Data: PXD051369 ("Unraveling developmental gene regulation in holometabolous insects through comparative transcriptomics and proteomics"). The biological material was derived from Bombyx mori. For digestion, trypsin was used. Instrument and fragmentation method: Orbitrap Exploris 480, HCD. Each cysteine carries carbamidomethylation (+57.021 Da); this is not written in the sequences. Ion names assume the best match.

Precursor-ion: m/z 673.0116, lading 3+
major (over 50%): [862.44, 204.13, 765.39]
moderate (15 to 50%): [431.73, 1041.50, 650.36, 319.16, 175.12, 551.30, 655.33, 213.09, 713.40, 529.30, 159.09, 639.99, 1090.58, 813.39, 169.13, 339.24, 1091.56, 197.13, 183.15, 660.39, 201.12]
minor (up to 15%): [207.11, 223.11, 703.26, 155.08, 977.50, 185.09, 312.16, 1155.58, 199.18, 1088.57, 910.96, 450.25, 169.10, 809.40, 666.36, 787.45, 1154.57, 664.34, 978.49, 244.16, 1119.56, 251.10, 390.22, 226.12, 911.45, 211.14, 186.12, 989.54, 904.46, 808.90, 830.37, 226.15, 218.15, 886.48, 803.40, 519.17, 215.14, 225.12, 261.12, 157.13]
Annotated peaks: 169.13 a(2)+, 197.13 b(2)+, 201.12 y(2)-NH3+, 218.15 y(2)+, 226.15 a(3)+, 529.30 y(5)+, 639.99 y(19)+++, 666.36 y(6)+, 803.40 y(7)+, 808.90 y(16)++, 809.40 y(16)++ iso1, 830.37 b(9)+, 904.46 y(8)+, 910.96 y(18)++, 1088.57 y(10)+
Possible sequences:
1) VPGFGEDAGVALTHHPDVAK (confidence 90%)
2) KPLPM[Oxidation]DDIDLPDVTQFR isolated at M+1 (confidence 5%)
More than one sequence is compatible with the scan.
Formula: C90H137N25O28
Monoisotopic mass: 2016.0065 Da
Mass error: +3.2 ppm
Bonds covered: 10 of 19
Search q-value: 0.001
Organism: Bombyx mori
Precursor neutral mass: 2016.013 Da